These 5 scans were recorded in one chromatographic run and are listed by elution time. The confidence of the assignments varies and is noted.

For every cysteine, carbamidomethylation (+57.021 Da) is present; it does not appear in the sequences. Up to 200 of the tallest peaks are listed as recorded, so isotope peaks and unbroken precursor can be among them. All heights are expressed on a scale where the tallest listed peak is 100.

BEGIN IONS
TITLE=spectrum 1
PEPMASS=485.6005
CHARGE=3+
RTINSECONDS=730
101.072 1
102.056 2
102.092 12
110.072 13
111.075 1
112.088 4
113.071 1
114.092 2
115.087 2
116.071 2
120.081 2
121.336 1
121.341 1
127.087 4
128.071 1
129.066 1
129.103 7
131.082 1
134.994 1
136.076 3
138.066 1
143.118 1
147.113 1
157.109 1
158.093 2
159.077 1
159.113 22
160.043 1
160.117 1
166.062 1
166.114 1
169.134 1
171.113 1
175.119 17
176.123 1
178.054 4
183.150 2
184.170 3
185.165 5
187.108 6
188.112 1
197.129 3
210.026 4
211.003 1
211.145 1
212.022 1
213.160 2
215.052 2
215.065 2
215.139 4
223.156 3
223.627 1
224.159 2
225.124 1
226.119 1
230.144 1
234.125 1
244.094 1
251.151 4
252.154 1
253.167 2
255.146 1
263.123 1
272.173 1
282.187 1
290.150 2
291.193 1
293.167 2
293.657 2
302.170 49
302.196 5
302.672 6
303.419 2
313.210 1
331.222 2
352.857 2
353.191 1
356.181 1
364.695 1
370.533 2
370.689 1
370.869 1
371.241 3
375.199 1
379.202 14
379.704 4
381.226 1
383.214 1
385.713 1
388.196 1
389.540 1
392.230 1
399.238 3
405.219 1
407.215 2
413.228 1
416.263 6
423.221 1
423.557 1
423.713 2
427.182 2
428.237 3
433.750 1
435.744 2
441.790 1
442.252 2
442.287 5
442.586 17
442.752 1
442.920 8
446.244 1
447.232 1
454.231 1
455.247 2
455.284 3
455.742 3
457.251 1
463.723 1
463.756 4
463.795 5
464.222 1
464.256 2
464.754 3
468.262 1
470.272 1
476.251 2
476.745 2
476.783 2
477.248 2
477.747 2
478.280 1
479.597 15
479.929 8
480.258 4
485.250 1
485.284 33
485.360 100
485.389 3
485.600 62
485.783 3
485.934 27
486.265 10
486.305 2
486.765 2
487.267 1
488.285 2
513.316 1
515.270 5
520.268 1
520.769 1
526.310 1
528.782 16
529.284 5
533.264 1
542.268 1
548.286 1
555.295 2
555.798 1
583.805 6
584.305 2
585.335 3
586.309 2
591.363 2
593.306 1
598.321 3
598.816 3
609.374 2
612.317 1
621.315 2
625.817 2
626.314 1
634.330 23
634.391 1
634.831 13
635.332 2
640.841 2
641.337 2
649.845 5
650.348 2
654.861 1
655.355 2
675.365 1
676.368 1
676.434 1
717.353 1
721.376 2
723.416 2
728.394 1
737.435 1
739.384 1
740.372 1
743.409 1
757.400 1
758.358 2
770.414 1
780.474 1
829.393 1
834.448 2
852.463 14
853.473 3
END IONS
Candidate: EIRPLAGDASNRR
Confidence in the match: high
Identified fragments:
m/z 175.119: y1
m/z 331.222: y2
m/z 166.114: y2^2
m/z 302.170: y5^2
m/z 388.196: y7^2
m/z 423.713: y8^2
m/z 528.782: y10^2
m/z 352.857: y10^3
m/z 442.586: y12^3
m/z 399.238: b3
m/z 609.374: b5
m/z 737.435: b7
m/z 852.463: b8
m/z 640.841: b12^2
m/z 157.109: y1-H2O
m/z 158.093: y1-NH3
m/z 313.210: y2-H2O
m/z 428.237: y3-NH3
m/z 515.270: y4-NH3
m/z 586.309: y5-NH3
m/z 293.167: y5-H2O^2
m/z 293.657: y5-NH3^2
m/z 758.358: y7-NH3
m/z 829.393: y8-NH3
m/z 520.268: y10-NH3^2
m/z 598.321: y11-NH3^2
m/z 654.861: y12-NH3^2
m/z 225.124: b2-H2O
m/z 381.226: b3-H2O
m/z 478.280: b4-H2O
m/z 591.363: b5-H2O
m/z 834.448: b8-H2O
m/z 102.056: a1
m/z 215.139: a2
m/z 371.241: a3
m/z 479.597: parent-H2O^3
m/z 485.600: parent^3
m/z 244.094: int(AGD)
m/z 454.231: int(PLAGD)
m/z 112.088: Imm-R-NH3
m/z 176.123: y1 13C
m/z 302.672: y5^2 13C
m/z 353.191: y10^3 13C
m/z 442.920: y12^3 13C
m/z 479.929: parent-H2O^3 13C
m/z 485.934: parent^3 13C
m/z 486.265: parent^3 13C2
m/z 520.769: y10-NH3^2 13C
m/z 529.284: y10^2 13C
m/z 853.473: b8 13C

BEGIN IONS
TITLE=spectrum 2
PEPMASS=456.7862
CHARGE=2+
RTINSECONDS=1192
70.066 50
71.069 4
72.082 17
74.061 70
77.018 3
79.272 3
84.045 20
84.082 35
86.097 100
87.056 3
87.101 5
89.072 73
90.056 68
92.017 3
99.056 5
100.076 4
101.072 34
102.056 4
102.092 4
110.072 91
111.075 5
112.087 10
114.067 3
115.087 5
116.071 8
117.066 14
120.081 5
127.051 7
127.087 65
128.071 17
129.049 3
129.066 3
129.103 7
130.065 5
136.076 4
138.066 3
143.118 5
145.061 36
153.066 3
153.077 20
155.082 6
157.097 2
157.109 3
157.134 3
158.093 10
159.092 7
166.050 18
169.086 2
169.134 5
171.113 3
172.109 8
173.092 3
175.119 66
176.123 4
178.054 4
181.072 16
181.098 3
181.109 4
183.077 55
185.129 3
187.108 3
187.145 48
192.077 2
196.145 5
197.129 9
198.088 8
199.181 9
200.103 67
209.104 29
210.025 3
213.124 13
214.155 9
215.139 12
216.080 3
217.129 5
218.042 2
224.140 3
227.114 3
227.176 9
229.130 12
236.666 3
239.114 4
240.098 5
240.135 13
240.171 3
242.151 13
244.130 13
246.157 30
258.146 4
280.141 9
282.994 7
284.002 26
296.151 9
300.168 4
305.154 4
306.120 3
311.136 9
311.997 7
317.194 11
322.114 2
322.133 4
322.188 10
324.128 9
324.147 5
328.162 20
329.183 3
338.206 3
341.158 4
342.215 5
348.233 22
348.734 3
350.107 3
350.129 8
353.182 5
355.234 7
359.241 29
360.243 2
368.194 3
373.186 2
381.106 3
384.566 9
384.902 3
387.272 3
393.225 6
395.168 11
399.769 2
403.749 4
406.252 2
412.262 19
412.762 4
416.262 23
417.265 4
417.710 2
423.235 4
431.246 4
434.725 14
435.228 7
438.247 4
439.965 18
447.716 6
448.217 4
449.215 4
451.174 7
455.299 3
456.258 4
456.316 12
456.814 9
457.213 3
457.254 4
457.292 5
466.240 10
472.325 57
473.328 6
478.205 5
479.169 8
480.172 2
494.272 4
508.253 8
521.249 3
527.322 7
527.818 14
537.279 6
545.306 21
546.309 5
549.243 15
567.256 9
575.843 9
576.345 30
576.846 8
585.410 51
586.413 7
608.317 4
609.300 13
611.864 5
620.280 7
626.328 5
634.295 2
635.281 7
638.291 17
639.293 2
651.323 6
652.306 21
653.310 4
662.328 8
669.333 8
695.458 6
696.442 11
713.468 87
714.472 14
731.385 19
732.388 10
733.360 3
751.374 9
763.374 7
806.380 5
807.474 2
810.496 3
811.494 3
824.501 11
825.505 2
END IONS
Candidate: AQQILIAR
Confidence in the match: very high
Identified fragments:
m/z 175.119: y1
m/z 246.157: y2
m/z 359.241: y3
m/z 472.325: y4
m/z 236.666: y4^2
m/z 585.410: y5
m/z 713.468: y6
m/z 200.103: b2
m/z 328.162: b3
m/z 157.109: y1-H2O
m/z 158.093: y1-NH3
m/z 229.130: y2-NH3
m/z 342.215: y3-NH3
m/z 696.442: y6-NH3
m/z 824.501: y7-NH3
m/z 183.077: b2-NH3
m/z 311.136: b3-NH3
m/z 423.235: b4-H2O
m/z 172.109: a2
m/z 300.168: a3
m/z 355.234: int(QIL)
m/z 84.045: Imm-Q-NH3
m/z 86.097: Imm-L/I
m/z 101.072: Imm-Q
m/z 112.087: Imm-R-NH3
m/z 87.101: Imm-L/I 13C
m/z 176.123: y1 13C
m/z 360.243: y3 13C
m/z 473.328: y4 13C
m/z 586.413: y5 13C
m/z 714.472: y6 13C
m/z 825.505: y7-NH3 13C

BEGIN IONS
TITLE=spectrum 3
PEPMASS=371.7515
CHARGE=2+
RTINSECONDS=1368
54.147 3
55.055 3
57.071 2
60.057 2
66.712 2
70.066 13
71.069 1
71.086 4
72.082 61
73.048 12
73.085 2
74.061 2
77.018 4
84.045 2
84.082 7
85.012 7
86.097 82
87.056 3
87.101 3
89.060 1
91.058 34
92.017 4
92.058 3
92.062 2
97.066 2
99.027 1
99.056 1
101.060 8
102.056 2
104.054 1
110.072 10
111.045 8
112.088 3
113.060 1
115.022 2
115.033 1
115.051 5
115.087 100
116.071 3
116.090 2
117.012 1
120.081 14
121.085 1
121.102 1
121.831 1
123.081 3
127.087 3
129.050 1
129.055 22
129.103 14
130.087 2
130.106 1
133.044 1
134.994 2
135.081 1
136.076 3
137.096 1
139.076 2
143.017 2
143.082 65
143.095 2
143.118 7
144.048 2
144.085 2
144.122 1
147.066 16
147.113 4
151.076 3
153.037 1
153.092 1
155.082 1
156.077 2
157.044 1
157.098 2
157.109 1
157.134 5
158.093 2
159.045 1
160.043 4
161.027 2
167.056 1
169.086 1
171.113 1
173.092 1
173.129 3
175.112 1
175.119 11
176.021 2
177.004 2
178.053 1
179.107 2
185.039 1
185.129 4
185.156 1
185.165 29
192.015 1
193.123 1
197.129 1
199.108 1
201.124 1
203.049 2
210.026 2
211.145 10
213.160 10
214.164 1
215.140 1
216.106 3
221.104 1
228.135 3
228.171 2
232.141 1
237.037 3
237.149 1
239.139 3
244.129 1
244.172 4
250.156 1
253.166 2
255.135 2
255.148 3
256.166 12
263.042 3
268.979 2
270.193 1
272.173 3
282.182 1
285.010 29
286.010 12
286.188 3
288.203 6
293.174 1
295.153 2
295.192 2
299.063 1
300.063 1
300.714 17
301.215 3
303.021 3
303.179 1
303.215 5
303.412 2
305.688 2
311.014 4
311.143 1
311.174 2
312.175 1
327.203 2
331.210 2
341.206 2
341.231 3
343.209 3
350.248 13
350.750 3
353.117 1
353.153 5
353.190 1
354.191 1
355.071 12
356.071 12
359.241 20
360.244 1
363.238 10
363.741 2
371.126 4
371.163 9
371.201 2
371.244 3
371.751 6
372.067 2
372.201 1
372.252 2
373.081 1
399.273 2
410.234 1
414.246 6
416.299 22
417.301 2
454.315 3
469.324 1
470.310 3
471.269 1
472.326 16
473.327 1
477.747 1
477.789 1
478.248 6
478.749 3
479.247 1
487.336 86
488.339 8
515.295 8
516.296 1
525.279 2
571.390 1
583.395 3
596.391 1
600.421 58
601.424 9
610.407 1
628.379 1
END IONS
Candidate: unknown

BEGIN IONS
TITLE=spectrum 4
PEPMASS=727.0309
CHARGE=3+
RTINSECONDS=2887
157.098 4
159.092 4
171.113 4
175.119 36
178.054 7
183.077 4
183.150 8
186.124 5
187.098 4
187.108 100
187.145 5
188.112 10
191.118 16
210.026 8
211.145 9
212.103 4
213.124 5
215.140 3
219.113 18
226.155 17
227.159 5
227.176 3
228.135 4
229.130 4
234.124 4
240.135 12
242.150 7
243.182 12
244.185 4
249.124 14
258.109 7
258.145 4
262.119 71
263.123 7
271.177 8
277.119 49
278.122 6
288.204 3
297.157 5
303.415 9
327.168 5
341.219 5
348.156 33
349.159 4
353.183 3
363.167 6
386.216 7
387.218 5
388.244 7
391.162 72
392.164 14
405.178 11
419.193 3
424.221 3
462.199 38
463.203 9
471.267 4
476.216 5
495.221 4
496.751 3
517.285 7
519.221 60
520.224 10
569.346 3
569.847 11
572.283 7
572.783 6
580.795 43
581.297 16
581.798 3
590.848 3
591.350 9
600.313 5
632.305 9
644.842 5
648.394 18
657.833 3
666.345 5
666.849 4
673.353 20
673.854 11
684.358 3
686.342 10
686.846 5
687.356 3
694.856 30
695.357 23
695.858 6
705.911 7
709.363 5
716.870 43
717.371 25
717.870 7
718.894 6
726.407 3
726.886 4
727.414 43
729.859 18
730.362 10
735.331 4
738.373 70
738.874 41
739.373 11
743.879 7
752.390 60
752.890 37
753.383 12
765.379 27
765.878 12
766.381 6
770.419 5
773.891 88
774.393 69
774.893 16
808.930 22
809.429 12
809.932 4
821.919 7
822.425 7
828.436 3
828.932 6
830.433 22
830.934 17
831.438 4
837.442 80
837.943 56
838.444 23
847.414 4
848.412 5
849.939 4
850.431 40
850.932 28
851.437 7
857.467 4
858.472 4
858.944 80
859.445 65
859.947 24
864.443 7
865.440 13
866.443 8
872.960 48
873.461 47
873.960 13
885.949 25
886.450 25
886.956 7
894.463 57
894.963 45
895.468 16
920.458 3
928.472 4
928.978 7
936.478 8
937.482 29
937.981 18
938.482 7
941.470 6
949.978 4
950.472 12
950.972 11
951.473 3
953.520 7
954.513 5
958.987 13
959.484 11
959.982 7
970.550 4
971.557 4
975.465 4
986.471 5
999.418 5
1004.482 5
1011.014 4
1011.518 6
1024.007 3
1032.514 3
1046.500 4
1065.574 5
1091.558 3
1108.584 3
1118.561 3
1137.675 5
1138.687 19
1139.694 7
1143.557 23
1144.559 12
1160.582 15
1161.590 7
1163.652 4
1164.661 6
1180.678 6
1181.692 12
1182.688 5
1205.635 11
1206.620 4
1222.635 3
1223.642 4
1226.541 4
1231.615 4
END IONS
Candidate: unidentified

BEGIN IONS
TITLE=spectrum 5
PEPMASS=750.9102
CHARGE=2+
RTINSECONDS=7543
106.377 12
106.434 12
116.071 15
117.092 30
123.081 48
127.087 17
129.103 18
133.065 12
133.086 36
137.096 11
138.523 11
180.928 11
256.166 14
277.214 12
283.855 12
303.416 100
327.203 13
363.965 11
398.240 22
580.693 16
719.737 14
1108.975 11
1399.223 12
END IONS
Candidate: unknown

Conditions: The sample was prepared from Candidatus Nitrospira inopinata. Cells lysed in urea/thiourea, reduced with DTT, alkylated with iodoacetamide, trypsin digested, desalted on C18 ZipTips; nanoLC-MS on Q Exactive HF, Orbitrap MS 350-1550 m/z at 120,000 resolution. Enzyme: trypsin. Instrument: Q Exactive HF, HCD.